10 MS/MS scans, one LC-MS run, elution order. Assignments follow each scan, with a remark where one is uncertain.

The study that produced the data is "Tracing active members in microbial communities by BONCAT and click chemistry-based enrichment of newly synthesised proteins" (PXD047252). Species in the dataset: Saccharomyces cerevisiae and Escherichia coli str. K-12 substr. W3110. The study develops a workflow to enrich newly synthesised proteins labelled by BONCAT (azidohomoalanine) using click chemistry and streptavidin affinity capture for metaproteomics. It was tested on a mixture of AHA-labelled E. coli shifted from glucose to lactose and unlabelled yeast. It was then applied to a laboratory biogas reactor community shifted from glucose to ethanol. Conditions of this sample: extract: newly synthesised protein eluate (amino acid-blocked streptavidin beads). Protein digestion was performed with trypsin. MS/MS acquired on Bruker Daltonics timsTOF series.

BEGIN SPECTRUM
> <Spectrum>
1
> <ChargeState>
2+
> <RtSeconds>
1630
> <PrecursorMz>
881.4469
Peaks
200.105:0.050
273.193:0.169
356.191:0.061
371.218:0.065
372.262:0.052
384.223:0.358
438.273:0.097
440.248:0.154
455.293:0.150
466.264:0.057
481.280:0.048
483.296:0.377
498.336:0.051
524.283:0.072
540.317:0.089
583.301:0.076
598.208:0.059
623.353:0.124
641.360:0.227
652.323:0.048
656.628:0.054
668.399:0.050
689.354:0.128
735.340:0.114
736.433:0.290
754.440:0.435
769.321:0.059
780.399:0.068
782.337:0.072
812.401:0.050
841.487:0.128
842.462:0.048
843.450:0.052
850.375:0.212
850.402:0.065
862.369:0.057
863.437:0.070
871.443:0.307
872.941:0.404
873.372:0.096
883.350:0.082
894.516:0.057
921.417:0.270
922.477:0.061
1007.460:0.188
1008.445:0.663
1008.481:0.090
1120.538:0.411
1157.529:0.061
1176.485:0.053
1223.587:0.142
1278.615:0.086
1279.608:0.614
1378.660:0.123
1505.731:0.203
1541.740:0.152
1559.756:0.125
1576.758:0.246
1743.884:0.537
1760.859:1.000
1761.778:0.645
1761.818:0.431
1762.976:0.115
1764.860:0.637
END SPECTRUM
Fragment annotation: y7 735.340 | y8 +N[Deamidated] 850.375 | y9 +A 921.417 | y10 +S 1008.445 | y13 +GTI 1279.608 | y14 +V 1378.660 | b4 384.223 | b5 +V 483.296 | b6 +G 540.317 | b7 +T 641.360 | b8 +I 754.440 | b9 +S 841.487 | y16-H2O 1559.756 | b5-NH3 466.264 | b7-H2O 623.353 | b8-H2O 736.433 | b10-H2O 894.516 | b16-NH3 1541.740 | a5 455.293 | precursor-NH3 2+ 872.941 | internal AQVG 356.191
ID: AIAQVGTISAN[Deamidated]SDETVGK
Chance of being right: 55%
Other contenders: nothing close
Observed mass: 1760.879 Da

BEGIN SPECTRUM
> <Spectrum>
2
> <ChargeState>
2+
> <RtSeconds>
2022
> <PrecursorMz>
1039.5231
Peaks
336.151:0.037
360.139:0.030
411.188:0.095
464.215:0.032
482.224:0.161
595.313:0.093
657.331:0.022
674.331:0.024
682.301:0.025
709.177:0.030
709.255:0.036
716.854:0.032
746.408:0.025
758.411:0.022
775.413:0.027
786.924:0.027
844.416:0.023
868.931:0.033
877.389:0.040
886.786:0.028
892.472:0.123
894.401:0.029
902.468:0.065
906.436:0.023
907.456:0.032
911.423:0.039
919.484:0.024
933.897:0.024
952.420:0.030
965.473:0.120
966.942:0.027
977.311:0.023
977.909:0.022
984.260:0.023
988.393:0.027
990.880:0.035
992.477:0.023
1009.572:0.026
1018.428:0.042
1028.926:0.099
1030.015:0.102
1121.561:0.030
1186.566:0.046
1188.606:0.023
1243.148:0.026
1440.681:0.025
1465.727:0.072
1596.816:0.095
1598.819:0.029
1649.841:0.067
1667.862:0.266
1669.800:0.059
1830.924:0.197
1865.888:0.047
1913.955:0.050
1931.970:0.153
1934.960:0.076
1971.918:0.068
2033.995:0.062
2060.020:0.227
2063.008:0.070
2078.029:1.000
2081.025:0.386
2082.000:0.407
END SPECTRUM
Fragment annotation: y3 +YTQ 411.188 | y4 +A 482.224 | y5 +I 595.313 | y8 +PSI 892.472 | y16 2+ 868.931 | y17 +E 1865.888 | b11 1186.566 | b15 1596.816 | b16 +A 1667.862 | b17 +Y 1830.924 | b18 +T 1931.970 | y4-H2O 464.215 | b14-H2O 1465.727 | b16-H2O 1649.841 | b17-NH3 2+ 907.456 | b18-H2O 1913.955 | precursor 2078.029
ID: VLENAEGDRTTPSIIAYTQ
Chance of being right: 90%
Other contenders: nothing close
PTMs: none
Formula: C89H144N24O33
Error: -0.5 ppm
Observed mass: 2077.032 Da
Peptide ends: one end was not made by the enzyme
Residues whose order the peaks leave open: V1-L2, N4-T11, P12-I14

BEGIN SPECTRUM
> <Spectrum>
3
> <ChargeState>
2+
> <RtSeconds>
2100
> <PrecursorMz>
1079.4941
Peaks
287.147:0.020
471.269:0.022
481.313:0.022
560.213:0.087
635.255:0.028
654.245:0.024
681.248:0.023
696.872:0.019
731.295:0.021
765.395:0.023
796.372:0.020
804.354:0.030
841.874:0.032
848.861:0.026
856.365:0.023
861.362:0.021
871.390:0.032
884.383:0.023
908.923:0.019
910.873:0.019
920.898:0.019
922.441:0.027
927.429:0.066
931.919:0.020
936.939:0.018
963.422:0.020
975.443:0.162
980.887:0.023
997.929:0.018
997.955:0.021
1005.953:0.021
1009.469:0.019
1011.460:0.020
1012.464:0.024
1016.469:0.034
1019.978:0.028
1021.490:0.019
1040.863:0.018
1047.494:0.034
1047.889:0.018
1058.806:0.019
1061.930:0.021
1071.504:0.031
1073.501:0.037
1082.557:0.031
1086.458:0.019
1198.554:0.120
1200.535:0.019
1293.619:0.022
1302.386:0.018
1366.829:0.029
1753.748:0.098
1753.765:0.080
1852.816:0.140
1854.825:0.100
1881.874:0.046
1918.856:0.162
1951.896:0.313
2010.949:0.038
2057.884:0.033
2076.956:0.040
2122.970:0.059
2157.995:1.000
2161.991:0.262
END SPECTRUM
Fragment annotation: y11 1198.554 | b8 804.354 | b9 +G 861.362 | b13 1293.619 | b17 1753.765 | b18 +V 1852.816 | b19 +V 1951.896 | b20 2+ +S 1019.978 | y16-NH3 2+ 871.390 | b20-NH3 2+ 1011.460 | precursor-CH4SO 2+ 1047.494 | precursor 2157.995
ID: AAAEGEM[Oxidation]KGVLGYTEDDVVST
Chance of being right: 65%
Other contenders: nothing close
Observed mass: 2156.974 Da

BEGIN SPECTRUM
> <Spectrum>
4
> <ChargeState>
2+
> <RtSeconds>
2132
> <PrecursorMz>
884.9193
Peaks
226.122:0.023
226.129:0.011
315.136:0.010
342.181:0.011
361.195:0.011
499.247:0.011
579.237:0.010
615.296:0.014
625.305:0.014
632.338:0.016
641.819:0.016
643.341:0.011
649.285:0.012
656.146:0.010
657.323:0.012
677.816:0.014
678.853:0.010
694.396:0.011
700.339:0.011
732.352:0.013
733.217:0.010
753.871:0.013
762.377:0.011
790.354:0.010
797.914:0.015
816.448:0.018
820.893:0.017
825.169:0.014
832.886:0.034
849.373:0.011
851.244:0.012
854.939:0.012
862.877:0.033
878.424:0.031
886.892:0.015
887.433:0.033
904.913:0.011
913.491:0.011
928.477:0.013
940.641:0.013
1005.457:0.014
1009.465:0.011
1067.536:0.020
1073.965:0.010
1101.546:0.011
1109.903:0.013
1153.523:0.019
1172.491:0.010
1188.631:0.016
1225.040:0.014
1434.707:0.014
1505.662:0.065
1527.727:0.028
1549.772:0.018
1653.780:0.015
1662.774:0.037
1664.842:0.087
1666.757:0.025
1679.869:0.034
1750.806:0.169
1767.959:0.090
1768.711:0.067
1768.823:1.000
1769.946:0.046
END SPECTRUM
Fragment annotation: y8 878.424 | y11 2+ +KFE 641.819 | b5 615.296 | b6 +F 762.377 | b8 +EN 1005.457 | b13-H2O 1505.662 | precursor 1768.823
ID: ELEDKFENMGAQMVK
Chance of being right: 50%
Other contenders: nothing close
Observed mass: 1767.824 Da

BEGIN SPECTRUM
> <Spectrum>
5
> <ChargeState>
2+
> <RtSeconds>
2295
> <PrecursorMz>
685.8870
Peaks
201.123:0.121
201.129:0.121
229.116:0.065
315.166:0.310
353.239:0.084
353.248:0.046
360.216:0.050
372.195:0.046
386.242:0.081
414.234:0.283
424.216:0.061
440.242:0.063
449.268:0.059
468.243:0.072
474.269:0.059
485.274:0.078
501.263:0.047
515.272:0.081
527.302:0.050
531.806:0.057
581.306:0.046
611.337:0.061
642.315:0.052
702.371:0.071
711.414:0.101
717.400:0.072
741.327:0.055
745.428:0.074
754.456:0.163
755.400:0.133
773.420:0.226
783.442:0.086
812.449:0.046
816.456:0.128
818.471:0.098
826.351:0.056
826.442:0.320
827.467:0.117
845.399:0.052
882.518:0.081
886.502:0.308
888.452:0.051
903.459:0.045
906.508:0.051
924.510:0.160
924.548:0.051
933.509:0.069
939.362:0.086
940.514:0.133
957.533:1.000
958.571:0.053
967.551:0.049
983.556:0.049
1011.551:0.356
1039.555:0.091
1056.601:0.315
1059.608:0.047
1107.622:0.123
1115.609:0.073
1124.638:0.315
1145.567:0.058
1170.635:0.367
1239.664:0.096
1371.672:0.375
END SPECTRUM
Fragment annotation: y3 +LDL 360.216 | y6 +RQE 773.420 | y7 +L 886.502 | y8 +A 957.533 | y9 +V 1056.601 | y10 +N 1170.635 | b2 +SL 201.123 | b3 +N 315.166 | b4 +V 414.234 | b5 +A 485.274 | b7 +LR 754.456 | b8 +Q 882.518 | b9 +E 1011.551 | b10 +L 1124.638 | b11 +D 1239.664 | y2-H2O 229.116 | y6-H2O 755.400 | y8-NH3 940.514 | b5-NH3 468.243 | b10-NH3 1107.622 | b11-H2O 2+ 611.337 | a4 386.242 | a9 983.556
ID: SLNVALRQELDL
Chance of being right: 99%
Other contenders: nothing close
PTMs: none
Formula: C59H103N17O20
Error: +2.1 ppm
Observed mass: 1369.759 Da
Peptide ends: one end was not made by the enzyme
Residues whose order the peaks leave open: S1-L2

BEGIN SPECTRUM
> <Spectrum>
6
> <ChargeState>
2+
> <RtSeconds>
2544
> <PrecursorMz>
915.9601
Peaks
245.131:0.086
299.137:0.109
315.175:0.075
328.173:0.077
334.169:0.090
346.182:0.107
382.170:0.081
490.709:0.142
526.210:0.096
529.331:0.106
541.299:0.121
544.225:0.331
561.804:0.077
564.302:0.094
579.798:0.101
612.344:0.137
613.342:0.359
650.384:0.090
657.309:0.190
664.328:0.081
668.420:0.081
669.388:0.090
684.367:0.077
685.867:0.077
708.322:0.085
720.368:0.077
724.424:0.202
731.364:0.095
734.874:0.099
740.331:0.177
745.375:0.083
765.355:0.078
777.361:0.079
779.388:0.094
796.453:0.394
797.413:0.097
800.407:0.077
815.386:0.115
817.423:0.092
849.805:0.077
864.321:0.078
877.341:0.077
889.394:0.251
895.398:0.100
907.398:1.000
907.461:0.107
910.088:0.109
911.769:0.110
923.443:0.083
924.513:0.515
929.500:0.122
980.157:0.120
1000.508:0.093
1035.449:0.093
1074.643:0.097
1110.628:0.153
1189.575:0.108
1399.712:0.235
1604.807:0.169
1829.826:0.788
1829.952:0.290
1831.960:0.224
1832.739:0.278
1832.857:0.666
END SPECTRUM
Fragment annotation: y8 907.398 | y9 +Q 1035.449 | b5 541.299 | b6 +A 612.344 | b8 +LA 796.453 | b9 +Q 924.513 | y3-H2O 346.182 | y8-H2O 889.394 | precursor-NH3 2+ 907.461 | internal PTTDE 544.225 | internal PTTDEL 657.309
ID: VLAEQALAQPTTDELMT
Chance of being right: 80%
Other contenders: nothing close
Observed mass: 1829.906 Da

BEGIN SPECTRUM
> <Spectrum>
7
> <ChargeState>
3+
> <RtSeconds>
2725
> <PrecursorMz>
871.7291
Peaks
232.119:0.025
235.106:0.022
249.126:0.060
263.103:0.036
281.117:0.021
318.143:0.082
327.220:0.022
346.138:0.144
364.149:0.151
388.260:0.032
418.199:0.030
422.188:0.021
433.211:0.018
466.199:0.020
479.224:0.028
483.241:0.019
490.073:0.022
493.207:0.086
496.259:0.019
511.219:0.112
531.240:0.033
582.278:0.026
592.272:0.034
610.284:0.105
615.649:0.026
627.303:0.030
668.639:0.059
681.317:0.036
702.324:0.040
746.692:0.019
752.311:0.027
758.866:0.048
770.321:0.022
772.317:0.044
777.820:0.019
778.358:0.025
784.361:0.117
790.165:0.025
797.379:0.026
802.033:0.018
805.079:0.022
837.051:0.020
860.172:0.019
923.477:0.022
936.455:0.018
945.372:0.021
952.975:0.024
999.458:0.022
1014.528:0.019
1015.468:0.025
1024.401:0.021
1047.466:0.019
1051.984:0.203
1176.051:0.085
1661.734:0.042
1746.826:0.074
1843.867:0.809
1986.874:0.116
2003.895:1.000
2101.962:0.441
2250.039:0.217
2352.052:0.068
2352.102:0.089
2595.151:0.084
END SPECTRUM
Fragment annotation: y3 +LQK 388.260 | y8 2+ 531.240 | y12 2+ 702.324 | y13 2+ +L 758.866 | y15 +TE 1746.826 | y16 +P 1843.867 | y17 +C[Carbamidomethyl] 2003.895 | y18 2+ +V 1051.984 | y19 +F 2250.039 | y20 2+ +T 1176.051 | y20 3+ 784.361 | b2 +DF 263.103 | b3 +T 364.149 | b4 +F 511.219 | b5 +V 610.284 | b6 +C[Carbamidomethyl] 770.321 | y17-NH3 1986.874 | b3-H2O 346.138 | b4-H2O 493.207 | b5-H2O 592.272 | b6-H2O 752.311 | a2 235.106
ID: DFTFVC[Carbamidomethyl]PTELGDVADHYEELQK
Chance of being right: 90%
Other contenders: nothing close
PTMs: carbamidomethylation on C6
Formula: C116H169N27O40S
Error: -3.3 ppm
Observed mass: 2612.165 Da
Peptide ends: one end was not made by the enzyme
Residues whose order the peaks leave open: D1-F2, T8-E9, G11-A14, D15-E19, L20-K22

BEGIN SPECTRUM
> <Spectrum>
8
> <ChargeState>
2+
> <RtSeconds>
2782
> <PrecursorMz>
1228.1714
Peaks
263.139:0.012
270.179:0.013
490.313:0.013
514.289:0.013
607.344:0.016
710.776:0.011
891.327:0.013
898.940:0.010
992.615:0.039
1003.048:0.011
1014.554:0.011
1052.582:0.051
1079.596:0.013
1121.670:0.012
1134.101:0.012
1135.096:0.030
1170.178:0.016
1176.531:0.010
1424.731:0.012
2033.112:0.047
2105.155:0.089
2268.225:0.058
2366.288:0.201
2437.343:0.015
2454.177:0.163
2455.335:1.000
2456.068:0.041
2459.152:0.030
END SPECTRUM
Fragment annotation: y6 607.344 | b3 +GVL 270.179 | b10 992.615 | b11 +E 1121.670 | b21 2033.112 | b22 2+ +A 1052.582 | b23 2+ +Y 1134.101 | b24 +V 2366.288 | precursor 2455.335
ID: GVLKPGVELVEPTSGNTGIALAYVA
Chance of being right: 90%
Other contenders: nothing close
PTMs: none
Formula: C111H183N27O35
Error: -3.6 ppm
Observed mass: 2454.328 Da
Peptide ends: one end was not made by the enzyme
Residues whose order the peaks leave open: G1-L3, K4-V10, P12-I19, A20-L21

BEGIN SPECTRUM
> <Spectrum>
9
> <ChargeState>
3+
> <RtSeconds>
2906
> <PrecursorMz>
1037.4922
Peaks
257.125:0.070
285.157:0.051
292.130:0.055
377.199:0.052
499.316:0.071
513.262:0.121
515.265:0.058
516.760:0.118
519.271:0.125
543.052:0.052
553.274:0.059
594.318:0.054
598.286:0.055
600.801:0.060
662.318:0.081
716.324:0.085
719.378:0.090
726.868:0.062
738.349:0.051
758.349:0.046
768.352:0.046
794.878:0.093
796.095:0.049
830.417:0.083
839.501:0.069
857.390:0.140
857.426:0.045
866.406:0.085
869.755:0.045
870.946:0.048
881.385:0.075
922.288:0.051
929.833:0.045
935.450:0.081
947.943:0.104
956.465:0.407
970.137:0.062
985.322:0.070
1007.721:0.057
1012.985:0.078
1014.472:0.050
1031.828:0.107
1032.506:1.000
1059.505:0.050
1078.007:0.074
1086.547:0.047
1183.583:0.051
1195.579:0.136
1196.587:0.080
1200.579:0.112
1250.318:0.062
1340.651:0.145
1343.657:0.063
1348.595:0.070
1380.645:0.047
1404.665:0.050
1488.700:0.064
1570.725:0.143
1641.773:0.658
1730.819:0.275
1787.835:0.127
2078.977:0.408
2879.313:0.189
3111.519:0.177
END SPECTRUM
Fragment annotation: y3 +MAR 377.199 | y5 +AA 519.271 | y7 +TV 719.378 | y9 +SE 935.450 | y10 +P 1032.506 | y10 2+ 516.760 | y11 +Y 1195.579 | y11 2+ 598.286 | y12 2+ +Q 662.318 | y13 +G 1380.645 | y21 2+ 1078.007 | b3 +NAV 285.157 | b5 +LD 513.262 | b9 857.390 | b10 +V 956.465 | b12 +ML 1200.579 | b18 1730.819 | b19 +G 1787.835 | b21 +QY 2078.977 | y8-H2O 830.417 | y27-NH3 2+ 1348.595 | y28-H2O 2+ 1404.665 | b8-H2O 768.352 | b12-NH3 1183.583 | b14-H2O 1340.651 | b16-H2O 1570.725 | b17-H2O 1641.773 | precursor-NH3 3+ 1031.828 | internal AGQ 257.125 | internal QY 292.130 | y11 13C 1196.587
ID: NAVLDGTDAVMLSAETAAGQYPSETVAAMAR
Chance of being right: 90%
Other contenders: nothing close
PTMs: none
Formula: C130H212N36O48S2
Error: -4.8 ppm
Observed mass: 3109.455 Da
Peptide ends: one end was not made by the enzyme
Residues whose order the peaks leave open: N1-V3, L4-D5, G6-A9, M11-L12, S13-A18, S23-E24, T25-V26, M29-R31

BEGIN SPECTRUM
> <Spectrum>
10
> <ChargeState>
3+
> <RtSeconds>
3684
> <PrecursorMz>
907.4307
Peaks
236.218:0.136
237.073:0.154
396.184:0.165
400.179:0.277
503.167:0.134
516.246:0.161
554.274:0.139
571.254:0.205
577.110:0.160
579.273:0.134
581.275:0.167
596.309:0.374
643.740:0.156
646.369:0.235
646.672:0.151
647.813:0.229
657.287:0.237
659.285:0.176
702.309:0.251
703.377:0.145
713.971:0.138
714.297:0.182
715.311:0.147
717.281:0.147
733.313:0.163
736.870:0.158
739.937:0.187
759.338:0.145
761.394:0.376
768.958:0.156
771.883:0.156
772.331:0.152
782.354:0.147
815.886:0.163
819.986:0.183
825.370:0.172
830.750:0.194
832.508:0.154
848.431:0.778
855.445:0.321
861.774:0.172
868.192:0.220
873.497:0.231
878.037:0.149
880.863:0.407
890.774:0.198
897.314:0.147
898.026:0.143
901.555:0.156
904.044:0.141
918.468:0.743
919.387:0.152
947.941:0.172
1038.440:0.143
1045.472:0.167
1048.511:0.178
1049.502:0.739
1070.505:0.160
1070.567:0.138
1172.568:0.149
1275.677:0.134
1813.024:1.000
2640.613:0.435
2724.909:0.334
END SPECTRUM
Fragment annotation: y6 646.369 | y7 +D 761.394 | y8 +S 848.431 | y10 +EA 1048.511 | b3 +[Carbamyl]-IEN 400.179 | b5 +QE 657.287 | b6 +G 714.297 | y10-NH3 2+ 516.246 | b9-NH3 1038.440
ID: [Carbamyl]-IENQEGLNNFDEILEASDGIMVAR
Chance of being right: 40%
Other contenders: nothing close
Observed mass: 2719.270 Da